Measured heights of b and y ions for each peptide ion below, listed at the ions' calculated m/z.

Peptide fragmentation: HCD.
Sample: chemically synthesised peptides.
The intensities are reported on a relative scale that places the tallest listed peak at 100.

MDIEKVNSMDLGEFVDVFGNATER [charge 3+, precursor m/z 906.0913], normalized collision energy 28
175.119 (10) y1
247.075 (13) b2
304.162 (6) y2
360.159 (6) b3
397.693 (3) y7^2+
405.209 (13) y3
447.227 (3) y8^2+
476.246 (8) y4
489.201 (7) b4
582.257 (14) b10^2+
590.289 (16) y5
617.296 (4) b5
638.799 (3) b11^2+
647.311 (79) y6
667.310 (9) b12^2+
716.365 (17) b6
731.831 (15) b13^2+
794.379 (100) y7
805.365 (7) b14^2+
830.408 (11) b7
893.448 (34) y8
900.417 (7) y16^2+
917.440 (10) b8
1008.474 (89) y9
1048.480 (4) b9
1107.543 (47) y10
1163.507 (18) b10
1254.611 (21) y11
1276.591 (10) b11
1333.613 (7) b12
1440.675 (5) y13
1462.655 (18) b13

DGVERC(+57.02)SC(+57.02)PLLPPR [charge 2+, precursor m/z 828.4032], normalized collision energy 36
175.119 (17) y1
272.124 (2) b3
272.172 (3) y2
369.224 (46) y3
482.309 (3) y4
628.324 (13) y10^2+
692.445 (11) y6
770.890 (100) y13^2+
852.476 (3) y7
939.508 (10) y8
964.361 (11) b8
1099.539 (16) y9
1174.498 (10) b10
1287.582 (17) b11

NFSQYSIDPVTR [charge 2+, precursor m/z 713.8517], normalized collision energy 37
175.119 (7) y1
262.119 (18) b2
276.167 (2) y2
349.151 (3) b3
375.235 (1) y3
472.288 (100) y4
477.209 (1) b4
587.315 (6) y5
640.273 (1) b5
700.399 (4) y6
787.431 (16) y7
950.494 (14) y8
1078.553 (4) y9
1165.585 (9) y10

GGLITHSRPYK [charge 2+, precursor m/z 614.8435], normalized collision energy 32
147.113 (12) y1
228.134 (57) b3
310.176 (4) y2
341.218 (8) b4
394.214 (16) y6^2+
407.229 (17) y3
411.733 (4) b8^2+
442.266 (8) b5
444.738 (34) y7^2+
460.259 (2) b9^2+
501.280 (30) y8^2+
541.791 (9) b10^2+
557.822 (8) y9^2+
563.330 (10) y4
579.325 (6) b6
586.333 (5) y10^2+
650.362 (43) y5
666.357 (4) b7
787.421 (49) y6
822.458 (13) b8
888.469 (100) y7
1001.553 (17) y8